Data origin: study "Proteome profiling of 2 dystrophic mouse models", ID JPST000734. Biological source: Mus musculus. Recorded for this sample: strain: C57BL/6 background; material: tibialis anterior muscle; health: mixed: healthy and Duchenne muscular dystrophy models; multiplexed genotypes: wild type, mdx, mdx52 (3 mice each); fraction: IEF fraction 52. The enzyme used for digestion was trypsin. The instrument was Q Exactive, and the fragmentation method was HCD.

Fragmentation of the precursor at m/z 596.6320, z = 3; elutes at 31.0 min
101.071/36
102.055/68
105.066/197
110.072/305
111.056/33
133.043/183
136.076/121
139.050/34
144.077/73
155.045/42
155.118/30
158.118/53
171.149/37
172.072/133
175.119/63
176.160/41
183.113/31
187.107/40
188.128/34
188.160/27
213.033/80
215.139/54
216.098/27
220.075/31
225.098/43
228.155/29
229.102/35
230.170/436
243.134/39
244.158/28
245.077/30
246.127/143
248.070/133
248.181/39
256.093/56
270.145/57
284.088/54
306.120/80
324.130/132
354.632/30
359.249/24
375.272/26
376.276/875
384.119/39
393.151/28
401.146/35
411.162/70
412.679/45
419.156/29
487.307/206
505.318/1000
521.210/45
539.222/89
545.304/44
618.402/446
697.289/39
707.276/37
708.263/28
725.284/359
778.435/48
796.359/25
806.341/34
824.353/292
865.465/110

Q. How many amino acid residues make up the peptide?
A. The peptide is 14 residues long.

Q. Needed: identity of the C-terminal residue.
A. Lysine (K)

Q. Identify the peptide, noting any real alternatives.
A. DAHSQGEVVSC[+57.0215]LEK[+229.1629]
Confidence: almost certain, 99%
Not ruled out: none found

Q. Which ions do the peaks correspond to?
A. 376.28 [y1] | 505.32 [y2] | 618.40 [y3] | 778.44 [y4] | 865.47 [y5] | 324.13 [b3] | 411.16 [b4] | 539.22 [b5] | 725.28 [b7] | 824.35 [b8] | 412.68 [b8++] | 359.25 [y1-NH3] | 487.31 [y2-H2O] | 244.16 [y2-H2O++] | 306.12 [b3-H2O] | 393.15 [b4-H2O] | 521.21 [b5-H2O] | 707.28 [b7-H2O] | 708.26 [b7-NH3] | 354.63 [b7-NH3++] | 806.34 [b8-H2O] | 697.29 [a7] | 796.36 [a8] | 187.11 [int(VS)] | 215.14 [int(LE-CO)] | 216.10 [int(SQ)] | 220.08 [int(SC[+57.0215]-CO)] | 225.10 [int(HS)] | 243.13 [int(LE)] | 248.07 [int(SC[+57.0215])] | 101.07 [Imm-Q] | 102.06 [Imm-E] | 110.07 [Imm-H] | 133.04 [Imm-C(cam)] | 230.17 [intact tag]